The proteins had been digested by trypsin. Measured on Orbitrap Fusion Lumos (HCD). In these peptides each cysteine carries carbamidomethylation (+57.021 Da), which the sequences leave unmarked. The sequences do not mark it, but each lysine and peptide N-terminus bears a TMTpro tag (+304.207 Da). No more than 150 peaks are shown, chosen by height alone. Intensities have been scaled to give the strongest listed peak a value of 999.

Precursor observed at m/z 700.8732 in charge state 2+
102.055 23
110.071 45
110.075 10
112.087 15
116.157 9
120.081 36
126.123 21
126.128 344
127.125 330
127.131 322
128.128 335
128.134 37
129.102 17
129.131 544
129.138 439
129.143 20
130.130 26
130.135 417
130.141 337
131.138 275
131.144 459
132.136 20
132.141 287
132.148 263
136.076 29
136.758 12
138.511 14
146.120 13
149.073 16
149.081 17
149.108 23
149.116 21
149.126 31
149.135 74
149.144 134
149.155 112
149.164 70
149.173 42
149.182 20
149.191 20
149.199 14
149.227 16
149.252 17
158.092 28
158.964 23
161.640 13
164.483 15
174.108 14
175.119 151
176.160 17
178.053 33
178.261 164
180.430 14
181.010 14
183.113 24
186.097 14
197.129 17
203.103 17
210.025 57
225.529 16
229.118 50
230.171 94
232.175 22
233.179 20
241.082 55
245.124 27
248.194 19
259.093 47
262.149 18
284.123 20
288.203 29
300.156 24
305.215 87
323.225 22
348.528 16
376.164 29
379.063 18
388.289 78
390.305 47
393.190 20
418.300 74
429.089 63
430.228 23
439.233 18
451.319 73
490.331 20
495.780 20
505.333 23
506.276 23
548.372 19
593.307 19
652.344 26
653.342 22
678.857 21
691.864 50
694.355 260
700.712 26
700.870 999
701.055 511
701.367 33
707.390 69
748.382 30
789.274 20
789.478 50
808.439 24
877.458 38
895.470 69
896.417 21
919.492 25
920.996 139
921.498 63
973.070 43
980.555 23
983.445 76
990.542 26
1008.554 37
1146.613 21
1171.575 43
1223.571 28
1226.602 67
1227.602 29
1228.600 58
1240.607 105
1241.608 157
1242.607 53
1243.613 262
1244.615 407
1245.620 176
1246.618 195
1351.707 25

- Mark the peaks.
  112.087  imm(R-NH3)
126.123  tag reporter
126.128  tag reporter
127.125  tag reporter
127.131  tag reporter
128.128  tag reporter
128.134  tag reporter
129.131  tag reporter
129.138  tag reporter
129.143  tag reporter
130.130  tag reporter
130.135  tag reporter
130.141  tag reporter
131.138  tag reporter
131.144  tag reporter
132.136  tag reporter
132.141  tag reporter
132.148  tag reporter
158.092  y1-NH3
175.119  y1
245.124  y2-NH3
262.149  y2
305.215  whole tag
376.164  y3-NH3
390.305  a1
393.190  y3
418.300  b1
505.333  b2
506.276  y4
593.307  y5
691.864  p-H2O^2
694.355  y6
700.870  p^2
701.367  p^2 13C
707.390  b4
808.439  b5
877.458  b6-H2O
895.470  b6
896.417  y8
980.555  a7
983.445  y9
990.542  b7-H2O
1008.554  b7

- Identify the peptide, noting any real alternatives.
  {"LSSDTSLMSR": "99%"}

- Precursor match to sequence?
  The theoretical m/z is 700.8724, which gives an error of +1.2 ppm.

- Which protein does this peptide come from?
  Antigen peptide transporter 2 (Tap2, P36371), residues 252 to 261.

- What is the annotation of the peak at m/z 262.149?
  The ion observed at m/z 262.149 is y2. It represents the last 2 residues (SR), charge 1+.